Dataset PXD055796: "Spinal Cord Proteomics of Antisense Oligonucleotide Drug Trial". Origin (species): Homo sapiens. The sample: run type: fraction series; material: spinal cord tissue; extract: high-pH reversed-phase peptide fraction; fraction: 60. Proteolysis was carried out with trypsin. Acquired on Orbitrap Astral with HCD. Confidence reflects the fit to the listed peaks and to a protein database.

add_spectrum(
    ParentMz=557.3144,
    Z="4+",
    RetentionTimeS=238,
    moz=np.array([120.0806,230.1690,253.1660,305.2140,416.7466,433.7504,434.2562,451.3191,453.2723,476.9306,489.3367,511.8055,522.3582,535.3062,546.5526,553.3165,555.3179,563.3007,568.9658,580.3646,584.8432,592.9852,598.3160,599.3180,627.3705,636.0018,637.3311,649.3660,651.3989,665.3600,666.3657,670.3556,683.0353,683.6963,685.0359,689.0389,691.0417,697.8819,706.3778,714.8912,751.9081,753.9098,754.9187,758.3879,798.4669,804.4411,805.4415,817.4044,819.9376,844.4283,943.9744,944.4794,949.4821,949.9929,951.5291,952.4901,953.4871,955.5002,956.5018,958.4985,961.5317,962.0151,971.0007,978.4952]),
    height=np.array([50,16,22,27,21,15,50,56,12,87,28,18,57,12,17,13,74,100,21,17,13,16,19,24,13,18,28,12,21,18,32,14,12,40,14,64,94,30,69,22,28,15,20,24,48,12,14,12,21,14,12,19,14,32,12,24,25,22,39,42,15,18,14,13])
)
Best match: (tmtpro)-EELRPVREDFEAK(tmtpro) (99%)
Elemental formula: C86[13C]14H162N22[15N]4O30 | Theoretical neutral mass: 2225.2301 Da | Precursor error: -0.7 ppm | Intensity explained: 44% | Bond coverage: 7 of 12 | Species: Homo sapiens
Annotation: imm(F) 120.08; y2-NH3^2+ 253.17; intact tag 305.21; b4^2+ 416.75; b1 434.26; y1 451.32; b9^3+ 476.93; y2 522.36; a2 535.31; y11^3+ 555.32; b2 563.30; b11^3+ 568.97; y3 651.40; y9^2+ 697.88; b9-NH3^2+ 706.38; b9^2+ 714.89; y4 798.47; b11-NH3^2+ 844.43